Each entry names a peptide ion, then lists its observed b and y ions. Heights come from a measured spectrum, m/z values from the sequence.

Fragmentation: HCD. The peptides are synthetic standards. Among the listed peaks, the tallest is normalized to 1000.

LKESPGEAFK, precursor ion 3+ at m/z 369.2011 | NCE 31
BEGIN PEAKS
m=147.113 i=1000 y1+
m=183.113 i=152 y3++
m=242.186 i=192 b2+
m=294.181 i=648 y2+
m=324.671 i=288 y6++
m=365.218 i=673 y3+
m=458.261 i=346 b4+
m=494.261 i=514 y4+
m=551.282 i=836 y5+
m=648.335 i=274 y6+
m=735.367 i=182 y7+
m=864.410 i=127 y8+
END PEAKS

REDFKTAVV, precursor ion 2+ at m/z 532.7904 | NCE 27
BEGIN PEAKS
m=118.086 i=19 y1+
m=217.155 i=183 y2+
m=286.151 i=15 b2+
m=288.192 i=20 y3+
m=338.674 i=26 b5++
m=389.198 i=66 b6++
m=389.239 i=11 y4+
m=401.178 i=176 b3+
m=424.717 i=393 b7++
m=474.251 i=1000 b8++
m=548.246 i=150 b4+
m=664.403 i=66 y6+
m=676.341 i=349 b5+
m=777.389 i=112 b6+
m=848.426 i=207 b7+
m=947.495 i=40 b8+
END PEAKS

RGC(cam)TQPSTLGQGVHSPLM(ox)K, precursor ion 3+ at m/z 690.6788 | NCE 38
BEGIN PEAKS
m=147.113 i=292 y1+
m=294.148 i=211 y2+
m=302.137 i=167 b5++
m=350.663 i=52 b6++
m=374.160 i=91 b3+
m=407.232 i=52 y3+
m=475.208 i=153 b4+
m=504.285 i=281 y4+
m=591.317 i=178 y5+
m=603.267 i=1000 b5+
m=622.296 i=134 b12++
m=728.376 i=200 y6+
m=740.360 i=94 b14++
m=787.352 i=128 b7+
m=832.402 i=98 b16++
m=884.466 i=106 y8+
m=888.399 i=315 b8+
m=888.944 i=84 b17++
m=1001.483 i=64 b9+
m=1058.505 i=210 b10+
m=1069.546 i=82 y10+
m=1243.585 i=110 b12+
m=1342.653 i=135 b13+
END PEAKS

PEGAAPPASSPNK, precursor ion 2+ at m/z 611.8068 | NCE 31
BEGIN PEAKS
m=147.113 i=25 y1+
m=227.103 i=308 b2+
m=284.124 i=176 b3+
m=355.161 i=232 b4+
m=358.208 i=76 y3+
m=399.211 i=149 y8++
m=426.198 i=310 b5+
m=603.310 i=44 y6+
m=700.362 i=84 y7+
m=797.415 i=1000 y8+
m=868.452 i=180 y9+
m=939.489 i=66 y10+
m=996.511 i=398 y11+
m=1125.553 i=103 y12+
END PEAKS

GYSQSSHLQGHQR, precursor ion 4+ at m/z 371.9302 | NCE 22
BEGIN PEAKS
m=221.092 i=112 b2+
m=350.513 i=138 y9+++
m=369.704 i=32 y6++
m=422.210 i=542 y11+++
m=438.233 i=136 y7++
m=481.749 i=52 y8++
m=497.258 i=37 y4+
m=525.265 i=1000 y9++
m=625.316 i=37 y5+
m=738.401 i=35 y6+
END PEAKS

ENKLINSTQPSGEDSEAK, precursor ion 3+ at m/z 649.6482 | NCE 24
BEGIN PEAKS
m=147.113 i=16 y1+
m=218.150 i=25 y2+
m=244.093 i=11 b2+
m=356.703 i=7 b6++
m=372.188 i=13 b3+
m=400.219 i=10 b7++
m=411.677 i=7 y8++
m=434.225 i=28 y4+
m=450.743 i=24 b8++
m=460.204 i=656 y9++
m=485.272 i=29 b4+
m=514.772 i=73 b9++
m=524.233 i=32 y10++
m=549.251 i=30 y5+
m=598.356 i=66 b5+
m=618.273 i=10 y12++
m=675.294 i=23 y13++
m=678.294 i=9 y6+
m=712.399 i=28 b6+
m=731.836 i=7 y14++
m=735.316 i=80 y7+
m=799.431 i=22 b7+
m=822.348 i=89 y8+
m=852.426 i=10 y16++
m=900.479 i=51 b8+
m=909.447 i=6 y17++
m=919.400 i=1000 y9+
m=1028.537 i=113 b9+
m=1047.459 i=49 y10+
END PEAKS

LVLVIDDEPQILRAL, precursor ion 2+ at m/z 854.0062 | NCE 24
BEGIN PEAKS
m=132.102 i=2 y1+
m=203.139 i=9 y2+
m=213.160 i=713 b2+
m=326.244 i=1000 b3+
m=359.240 i=348 y3+
m=405.763 i=6 y7++
m=425.312 i=674 b4+
m=470.285 i=2 y8++
m=472.324 i=257 y4+
m=538.396 i=143 b5+
m=585.408 i=56 y5+
m=641.854 i=39 y11++
m=653.423 i=40 b6+
m=691.388 i=29 y12++
m=713.467 i=14 y6+
m=747.930 i=92 y13++
m=752.940 i=43 b13++
m=768.450 i=31 b7+
m=788.459 i=36 b14++
m=810.520 i=328 y7+
m=897.493 i=66 b8+
m=939.562 i=70 y8+
m=994.546 i=3 b9+
m=1054.589 i=101 y9+
m=1122.604 i=18 b10+
m=1169.616 i=339 y10+
m=1235.688 i=39 b11+
m=1282.700 i=416 y11+
m=1348.772 i=25 b12+
m=1381.769 i=135 y12+
m=1494.853 i=78 y13+
m=1504.873 i=2 b13+
m=1593.921 i=2 y14+
END PEAKS

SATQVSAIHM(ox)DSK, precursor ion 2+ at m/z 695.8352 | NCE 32
BEGIN PEAKS
m=147.113 i=46 y1+
m=159.076 i=276 b2+
m=234.145 i=299 y2+
m=260.124 i=156 b3+
m=349.172 i=74 y3+
m=388.183 i=206 b4+
m=452.713 i=42 y8++
m=487.251 i=119 b5+
m=496.207 i=203 y4+
m=502.247 i=45 y9++
m=566.277 i=55 y10++
m=574.283 i=24 b6+
m=616.801 i=176 y11++
m=633.266 i=409 y5+
m=645.320 i=31 b7+
m=652.319 i=27 y12++
m=746.350 i=218 y6+
m=758.404 i=14 b8+
m=817.387 i=227 y7+
m=895.463 i=38 b9+
m=904.419 i=1000 y8+
m=1003.488 i=518 y9+
m=1042.499 i=14 b10+
m=1131.546 i=83 y10+
m=1157.526 i=55 b11+
m=1232.594 i=43 y11+
END PEAKS

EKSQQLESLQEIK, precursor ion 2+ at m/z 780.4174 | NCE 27
BEGIN PEAKS
m=147.113 i=344 y1+
m=258.145 i=250 b2+
m=260.197 i=625 y2+
m=345.177 i=223 b3+
m=389.239 i=227 y3+
m=473.235 i=132 b4+
m=517.298 i=299 y4+
m=586.301 i=118 b10++
m=601.294 i=136 b5+
m=608.333 i=18 y10++
m=630.382 i=155 y5+
m=650.823 i=267 b11++
m=651.849 i=37 y11++
m=707.365 i=92 b12++
m=714.378 i=196 b6+
m=715.896 i=405 y12++
m=717.414 i=708 y6+
m=843.421 i=189 b7+
m=846.457 i=772 y7+
m=930.453 i=58 b8+
m=959.541 i=738 y8+
m=1043.537 i=133 b9+
m=1087.599 i=439 y9+
m=1171.595 i=122 b10+
m=1215.658 i=221 y10+
m=1300.638 i=317 b11+
m=1302.690 i=1000 y11+
m=1413.722 i=101 b12+
END PEAKS